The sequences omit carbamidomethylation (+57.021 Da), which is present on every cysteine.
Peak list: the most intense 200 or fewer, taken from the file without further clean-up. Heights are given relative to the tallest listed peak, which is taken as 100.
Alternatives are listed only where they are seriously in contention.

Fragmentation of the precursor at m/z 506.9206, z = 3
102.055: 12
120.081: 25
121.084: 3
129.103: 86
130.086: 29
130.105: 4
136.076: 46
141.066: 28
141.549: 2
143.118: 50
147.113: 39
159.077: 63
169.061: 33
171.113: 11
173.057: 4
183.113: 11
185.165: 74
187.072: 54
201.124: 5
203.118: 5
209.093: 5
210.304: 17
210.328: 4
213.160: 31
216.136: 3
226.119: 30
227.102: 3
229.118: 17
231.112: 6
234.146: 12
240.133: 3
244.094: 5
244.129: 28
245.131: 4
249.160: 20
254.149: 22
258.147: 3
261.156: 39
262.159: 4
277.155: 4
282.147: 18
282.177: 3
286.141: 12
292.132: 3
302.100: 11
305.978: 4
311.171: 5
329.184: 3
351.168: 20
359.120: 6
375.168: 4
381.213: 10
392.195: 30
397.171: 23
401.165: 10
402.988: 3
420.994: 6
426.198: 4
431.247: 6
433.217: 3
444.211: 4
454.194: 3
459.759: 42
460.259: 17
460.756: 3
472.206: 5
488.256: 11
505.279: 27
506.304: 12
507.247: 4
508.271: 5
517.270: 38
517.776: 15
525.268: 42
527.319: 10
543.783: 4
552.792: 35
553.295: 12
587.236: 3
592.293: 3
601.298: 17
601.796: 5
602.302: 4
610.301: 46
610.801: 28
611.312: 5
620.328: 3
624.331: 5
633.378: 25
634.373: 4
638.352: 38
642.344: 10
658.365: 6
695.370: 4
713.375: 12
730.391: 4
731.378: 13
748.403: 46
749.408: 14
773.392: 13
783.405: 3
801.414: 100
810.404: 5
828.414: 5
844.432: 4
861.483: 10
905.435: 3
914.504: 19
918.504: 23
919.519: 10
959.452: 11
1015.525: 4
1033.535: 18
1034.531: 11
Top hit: EGLDADGLDKLMNK, probability 99%
Precursor mass error: +0.3 ppm; Matched intensity: 58%; Backbone bonds with an ion: 12 of 13; From protein: Acetate kinase (ackA, Q18B36); Protein positions: 258-271; Organism: Clostridioides difficile; Order not shown by the fragments: E1-G2
Peak assignments: a1 = 102.06, y1-H2O = 129.10, y1-NH3 = 130.09, y1-H2O isotope = 130.11, internal-GL-CO = 143.12, y1 = 147.11, a2 = 159.08, b2-H2O = 169.06, internal-GL = 171.11, internal-DG = 173.06, b2 = 187.07, internal-LD-CO = 201.12, internal-LD = 229.12, internal-ADG = 244.09, y2-NH3 = 244.13, internal-LM = 245.13, y2 = 261.16, y2 isotope = 262.16, b3-H2O = 282.15, internal-GLD = 286.14, internal-DAD = 302.10, internal-DADG = 359.12, y3-NH3 = 375.17, y3 = 392.20, b4-H2O = 397.17, internal-DGLD = 401.17, y7 2+ = 431.25, y8 2+ = 459.76, y8 2+ isotope = 460.26, y8 2+ 2nd isotope = 460.76, y4-NH3 = 488.26, y4 = 505.28, y9 2+ = 517.27, y9 2+ isotope = 517.78, y10-H2O 2+ = 543.78, y10 2+ = 552.79, y10 2+ isotope = 553.30, y11-H2O 2+ = 601.30, y11-H2O 2+ isotope = 601.80, y11-H2O 2+ 2nd isotope = 602.30, y11 2+ = 610.30, y11 2+ isotope = 610.80, y5 = 633.38, y6-H2O = 730.39, y6-NH3 = 731.38, y6 = 748.40, y6 isotope = 749.41, y7 = 861.48, y8 = 918.50, y9-H2O = 1015.53, y9 = 1033.54, y9 isotope = 1034.53
Probable co-eluting peptide: VIYIGSFSK (2+, m/z 507.29): b2 = 213.16, y2 = 234.15, y3 = 381.21, y5 = 525.27, y6 = 638.35, y7 = 801.41, y8 = 914.50

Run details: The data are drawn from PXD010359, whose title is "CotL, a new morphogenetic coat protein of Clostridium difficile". The origin of the sample is Clostridioides difficile 630. Sample conditions: strain: 630; material: spores; extract: total spore proteins, urea 8 M. For digestion, trypsin was used. Instrument and fragmentation method: Q Exactive HF, HCD.